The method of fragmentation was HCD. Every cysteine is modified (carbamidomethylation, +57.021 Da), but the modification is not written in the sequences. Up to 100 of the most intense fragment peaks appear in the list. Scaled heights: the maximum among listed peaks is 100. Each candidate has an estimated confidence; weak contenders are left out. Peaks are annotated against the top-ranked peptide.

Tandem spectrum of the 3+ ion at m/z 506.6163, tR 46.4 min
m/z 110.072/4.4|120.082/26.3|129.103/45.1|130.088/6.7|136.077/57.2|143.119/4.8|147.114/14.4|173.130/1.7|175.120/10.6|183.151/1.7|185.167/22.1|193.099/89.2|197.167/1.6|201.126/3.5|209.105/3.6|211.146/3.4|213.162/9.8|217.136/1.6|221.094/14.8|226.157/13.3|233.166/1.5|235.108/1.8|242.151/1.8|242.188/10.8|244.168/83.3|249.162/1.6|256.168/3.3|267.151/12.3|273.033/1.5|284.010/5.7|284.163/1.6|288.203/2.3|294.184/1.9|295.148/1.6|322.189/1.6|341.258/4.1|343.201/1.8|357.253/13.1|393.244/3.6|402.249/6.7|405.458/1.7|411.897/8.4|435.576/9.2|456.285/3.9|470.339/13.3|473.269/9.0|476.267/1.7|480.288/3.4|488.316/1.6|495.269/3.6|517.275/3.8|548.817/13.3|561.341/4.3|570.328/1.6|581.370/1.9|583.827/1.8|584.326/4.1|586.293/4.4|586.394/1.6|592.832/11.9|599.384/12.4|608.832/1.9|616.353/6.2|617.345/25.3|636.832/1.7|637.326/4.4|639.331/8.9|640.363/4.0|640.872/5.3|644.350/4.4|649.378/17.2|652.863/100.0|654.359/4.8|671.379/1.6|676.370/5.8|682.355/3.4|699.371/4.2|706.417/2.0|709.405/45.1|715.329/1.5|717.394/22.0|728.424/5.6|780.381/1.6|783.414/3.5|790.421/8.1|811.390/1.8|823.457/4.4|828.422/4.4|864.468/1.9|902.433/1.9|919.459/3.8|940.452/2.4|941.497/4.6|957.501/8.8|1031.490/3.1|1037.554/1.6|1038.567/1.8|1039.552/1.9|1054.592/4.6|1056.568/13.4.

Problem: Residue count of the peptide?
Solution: The peptide is 13 residues long.

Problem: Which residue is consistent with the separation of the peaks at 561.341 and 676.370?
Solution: The residue mass of aspartate (D) is 115.027, which matches the gap of 115.029.

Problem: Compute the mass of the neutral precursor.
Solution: 1516.827 Da, which is the difference m/z − 1.00728 multiplied by 3.

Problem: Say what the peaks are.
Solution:
mz,ion
193.10,a(2)
244.17,y(2)
136.08,imm Y
129.10,y(1)-H2O
649.38,y(11)²⁺
221.09,b(2)
147.11,y(1)
1056.57,y(9)
470.34,y(4)
226.16,y(2)-H2O
357.25,y(3)
599.38,y(5)
592.83,y(10)²⁺
242.19,int(LK)
957.50,y(8)
790.42,b(7)
130.09,y(1)-NH3
676.37,b(6)
728.42,y(6)
640.87,y(11)-NH3²⁺
561.34,b(5)
341.26,int(LKV)
584.33,y(10)-NH3²⁺
456.29,int(LKVD)
919.46,b(8)
211.15,int(LP)
902.43,b(8)-NH3
581.37,y(5)-H2O
343.20,int(KVD)
583.83,y(10)-H2O²⁺
1038.57,y(9)-H2O
183.15,int(LP-CO)

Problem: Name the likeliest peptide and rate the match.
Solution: GYLKVDNEELLPK 99%

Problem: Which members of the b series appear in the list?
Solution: b2, b5, b6, b7 and b8.